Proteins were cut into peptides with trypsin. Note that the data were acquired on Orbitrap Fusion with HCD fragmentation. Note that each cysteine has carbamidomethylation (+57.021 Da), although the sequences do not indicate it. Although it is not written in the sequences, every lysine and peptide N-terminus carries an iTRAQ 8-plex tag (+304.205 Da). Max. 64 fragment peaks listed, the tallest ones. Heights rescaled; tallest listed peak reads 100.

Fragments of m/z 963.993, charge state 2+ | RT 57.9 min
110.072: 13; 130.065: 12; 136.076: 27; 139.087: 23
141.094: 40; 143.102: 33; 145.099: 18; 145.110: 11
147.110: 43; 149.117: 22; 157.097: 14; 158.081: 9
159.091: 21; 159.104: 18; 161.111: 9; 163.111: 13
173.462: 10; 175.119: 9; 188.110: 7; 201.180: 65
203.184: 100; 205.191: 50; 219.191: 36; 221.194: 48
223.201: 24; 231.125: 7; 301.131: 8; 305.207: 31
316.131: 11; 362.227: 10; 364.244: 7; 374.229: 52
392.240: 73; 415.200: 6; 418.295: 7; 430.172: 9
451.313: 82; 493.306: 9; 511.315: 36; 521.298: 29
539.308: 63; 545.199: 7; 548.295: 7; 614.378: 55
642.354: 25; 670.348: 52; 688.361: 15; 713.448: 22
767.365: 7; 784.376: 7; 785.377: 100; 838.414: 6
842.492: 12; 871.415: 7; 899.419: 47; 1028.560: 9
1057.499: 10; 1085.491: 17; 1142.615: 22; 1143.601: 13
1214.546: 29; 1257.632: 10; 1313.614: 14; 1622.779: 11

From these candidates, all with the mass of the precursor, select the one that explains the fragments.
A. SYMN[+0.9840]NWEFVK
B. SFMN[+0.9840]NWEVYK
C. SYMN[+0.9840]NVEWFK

B fits best.

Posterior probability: 98%
Annotation: b4 (785.38) | y1 (451.31) | b1 (392.24) | b2 (539.31) | y2 (614.38) | b3 (670.35) | b5 (899.42) | a2 (511.32) | b7 (1214.55) | b2-H2O (521.30) | immonium Y (136.08) | a3 (642.35) | y3 (713.45) | y6 (1142.62) | immonium W (159.09) | b6 (1085.49) | b8 (1313.61) | y4 (842.49) | a6 (1057.50) | y7 (1257.63) | y5 (1028.56) | int. NWE (430.17) | int. N[+0.9840]NWE (545.20) | a1 (364.24) | b4-H2O (767.37)